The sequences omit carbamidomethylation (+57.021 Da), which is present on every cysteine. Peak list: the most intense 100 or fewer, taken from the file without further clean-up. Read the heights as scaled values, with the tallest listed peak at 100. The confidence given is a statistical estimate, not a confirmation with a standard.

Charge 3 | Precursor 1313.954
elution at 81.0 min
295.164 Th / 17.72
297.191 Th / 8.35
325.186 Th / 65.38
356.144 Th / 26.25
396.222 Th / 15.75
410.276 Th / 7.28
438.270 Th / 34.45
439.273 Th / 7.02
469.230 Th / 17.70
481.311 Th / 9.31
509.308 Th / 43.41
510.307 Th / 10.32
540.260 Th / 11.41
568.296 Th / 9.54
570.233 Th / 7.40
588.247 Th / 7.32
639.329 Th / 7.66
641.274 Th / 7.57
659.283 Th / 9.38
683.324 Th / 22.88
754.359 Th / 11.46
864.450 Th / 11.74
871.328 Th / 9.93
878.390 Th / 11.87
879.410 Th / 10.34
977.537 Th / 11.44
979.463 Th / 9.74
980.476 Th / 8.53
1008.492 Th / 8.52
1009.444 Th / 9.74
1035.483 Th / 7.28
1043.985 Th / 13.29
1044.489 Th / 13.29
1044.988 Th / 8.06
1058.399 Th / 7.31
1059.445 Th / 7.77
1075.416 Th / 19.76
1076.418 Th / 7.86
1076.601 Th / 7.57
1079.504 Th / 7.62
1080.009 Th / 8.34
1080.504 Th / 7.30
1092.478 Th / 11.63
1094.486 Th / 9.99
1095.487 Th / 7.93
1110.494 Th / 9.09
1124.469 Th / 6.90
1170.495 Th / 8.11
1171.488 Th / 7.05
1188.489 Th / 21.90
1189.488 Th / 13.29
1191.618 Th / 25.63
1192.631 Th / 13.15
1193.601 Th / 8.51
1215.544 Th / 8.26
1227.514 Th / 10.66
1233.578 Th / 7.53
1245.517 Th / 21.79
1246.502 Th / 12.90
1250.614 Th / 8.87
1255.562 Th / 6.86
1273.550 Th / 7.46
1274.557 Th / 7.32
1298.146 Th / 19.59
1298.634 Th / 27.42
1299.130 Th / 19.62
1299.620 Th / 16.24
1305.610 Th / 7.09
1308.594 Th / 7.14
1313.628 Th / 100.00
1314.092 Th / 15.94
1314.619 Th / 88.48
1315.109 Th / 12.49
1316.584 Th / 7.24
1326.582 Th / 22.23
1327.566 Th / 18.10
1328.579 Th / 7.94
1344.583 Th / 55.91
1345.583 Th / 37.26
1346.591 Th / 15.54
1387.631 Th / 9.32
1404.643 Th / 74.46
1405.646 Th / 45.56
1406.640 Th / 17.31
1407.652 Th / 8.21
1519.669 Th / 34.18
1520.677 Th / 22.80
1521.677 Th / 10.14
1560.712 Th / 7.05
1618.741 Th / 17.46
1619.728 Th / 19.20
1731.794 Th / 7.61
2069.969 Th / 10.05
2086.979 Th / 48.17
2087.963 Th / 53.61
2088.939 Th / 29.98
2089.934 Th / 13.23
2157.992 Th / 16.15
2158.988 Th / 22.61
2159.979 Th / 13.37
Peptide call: EAMQQADDWLGVPQVIAPEEIVDPNVDEHSVMTYL as its M+1 isotope
Assignment confidence: good
Alternatives: -
Mods: none
Calculated monoisotopic mass: 3937.8390 Da
Protein: Filamin-C (FLNC, Q14315)
Measured neutral mass: 3938.840 Da (M+1 peak)
Order not fixed by the main ion series: E1-Q5, D7-W9, P13-I16, P18-E20, P24-V26, E28-T33, Y34-L35
Ion assignments:
y2 295.164
int VPQ 325.186
int PEE 356.144
int PQVI 438.270
int PQVI+i 439.273
int PEEI 469.230
int PQVIA 509.308
int PQVIA+i 510.307
int PEEIV 568.296
b5-H2O 570.233
b5 588.247
b6-H2O 641.274
b6 659.283
int PEEIVD 683.324
b8-H2O 871.328
y8 979.463
y18-NH3²⁺ 1035.483
y18²⁺ 1043.985
y18²⁺+i 1044.489
y18²⁺+2i 1044.988
b9-NH3 1058.399
b9 1075.416
b9+i 1076.418
y19²⁺ 1079.504
y19²⁺+i 1080.009
y19²⁺+2i 1080.504
y9 1094.486
y9+i 1095.487
b10-H2O 1170.495
b10-H2O+i 1171.488
b10 1188.489
b10+i 1189.488
b11-H2O 1227.514
b11 1245.517
y23²⁺ 1298.146
p³⁺ 1313.628
b12-H2O 1326.582
b12-NH3 1327.566
b12-NH3+i 1328.579
b12 1344.583
b12+i 1345.583
b12+2i 1346.591
y12-NH3 1387.631
y12 1404.643
y12+i 1405.646
y12+2i 1406.640
y12+3i 1407.652
y13 1519.669
y13+i 1520.677
y13+2i 1521.677
y14 1618.741
y15 1731.794
y18-NH3 2069.969
y18 2086.979
y19 2157.992
y19+i 2158.988
y19+2i 2159.979

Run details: Sample source (organism): Homo sapiens. Sample conditions: strain: HCA2-hTert; material: primary fibroblasts; genotype: ATG5 knockout; treatment: heavy SILAC labeling (13C6 Arg, 13C6 Lys); time: 4 days of labeling; medium: SILAC MEM with 15% dialyzed FBS; setting: confluent quiescent culture; fraction: 4. Fragmented using HCD.